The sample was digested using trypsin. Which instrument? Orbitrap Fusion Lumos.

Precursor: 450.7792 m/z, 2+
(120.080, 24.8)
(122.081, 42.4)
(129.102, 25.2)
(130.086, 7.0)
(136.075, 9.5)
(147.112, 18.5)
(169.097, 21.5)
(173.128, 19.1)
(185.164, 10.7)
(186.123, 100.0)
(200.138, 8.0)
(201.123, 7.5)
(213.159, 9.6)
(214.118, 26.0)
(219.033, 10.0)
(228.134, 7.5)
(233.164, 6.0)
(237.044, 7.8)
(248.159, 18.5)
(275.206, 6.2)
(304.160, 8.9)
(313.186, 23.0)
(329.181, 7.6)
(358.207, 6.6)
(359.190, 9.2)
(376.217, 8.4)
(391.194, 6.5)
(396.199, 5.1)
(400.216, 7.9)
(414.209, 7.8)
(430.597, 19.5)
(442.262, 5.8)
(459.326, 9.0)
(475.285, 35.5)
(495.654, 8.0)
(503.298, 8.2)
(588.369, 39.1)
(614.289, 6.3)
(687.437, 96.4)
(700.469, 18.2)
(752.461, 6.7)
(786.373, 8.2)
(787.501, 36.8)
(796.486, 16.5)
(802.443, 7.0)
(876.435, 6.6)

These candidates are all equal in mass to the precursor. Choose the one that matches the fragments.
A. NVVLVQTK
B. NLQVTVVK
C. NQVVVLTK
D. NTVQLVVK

Candidate A. Matches among the b and y ions: 8 for A, 2 for B, 2 for C and 1 for D.

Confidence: almost certain
Annotation: {"129.102": "y_1-H2O+", "130.086": "y_1-NH3+", "147.112": "y_1+", "185.164": "internal VL-CO", "186.123": "a_2+", "200.138": "internal VQ-CO", "213.159": "internal VL", "214.118": "b_2+", "228.134": "internal VQ", "248.159": "y_2+", "313.186": "b_3+", "329.181": "internal VQT", "358.207": "y_3-H2O+", "359.190": "y_3-NH3+", "376.217": "y_3+", "442.262": "p-NH3++", "475.285": "y_4+", "588.369": "y_5+", "687.437": "y_6+"}